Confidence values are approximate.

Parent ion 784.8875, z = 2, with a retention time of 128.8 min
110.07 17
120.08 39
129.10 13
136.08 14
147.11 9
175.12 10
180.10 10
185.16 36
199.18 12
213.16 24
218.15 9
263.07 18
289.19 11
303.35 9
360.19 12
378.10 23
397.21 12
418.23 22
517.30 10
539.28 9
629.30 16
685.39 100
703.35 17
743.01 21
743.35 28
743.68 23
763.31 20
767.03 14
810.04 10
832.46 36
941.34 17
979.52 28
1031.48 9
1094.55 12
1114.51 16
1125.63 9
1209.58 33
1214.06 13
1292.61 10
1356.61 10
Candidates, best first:
1) VLM[+15.9949]DDFFPAVEAAK, 99%
Chemical formula: C72H109N15O22S
Calculated mass: 1567.7592 Da
Error: +0.8 ppm
Intensity explained: 63%
Cleavages seen: 11 of 13
Precursor neutral mass: 1567.760 Da
Fragment ions:
110.07 17 n/a
120.08 39 immonium F
129.10 13 y1-H2O
136.08 14 n/a
147.11 9 y1
175.12 10 n/a
180.10 10 n/a
185.16 36 a2
199.18 12 n/a
213.16 24 b2
218.15 9 y2
263.07 18 int M[+15.9949]D
289.19 11 y3
303.35 9 n/a
360.19 12 b3
378.10 23 int M[+15.9949]DD
397.21 12 int PAVE
418.23 22 y4
517.30 10 y5
539.28 9 int PAVEAA
629.30 16 n/a
685.39 100 y7
703.35 17 n/a
743.01 21 n/a
743.35 28 n/a
743.68 23 n/a
763.31 20 n/a
767.03 14 n/a
810.04 10 n/a
832.46 36 y8
941.34 17 n/a
979.52 28 y9
1031.48 9 n/a
1094.55 12 y10
1114.51 16 n/a
1125.63 9 n/a
1209.58 33 y11
1214.06 13 n/a
1292.61 10 y12-CH4SO
1356.61 10 y12

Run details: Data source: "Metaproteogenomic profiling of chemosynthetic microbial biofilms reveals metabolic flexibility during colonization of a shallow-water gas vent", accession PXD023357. Conditions of this sample: organism: microbial mat metagenome (Epsilon- and Gammaproteobacteria); material: filamentous microbial biofilm; setting: shallow-water marine gas vent, about 3 m depth; extract: total protein, Laemmli buffer and urea, in-gel trypsin digest; method: label-free nanoLC-MS/MS, C18, Q Exactive HF, data-dependent acquisition. Cleaved with trypsin.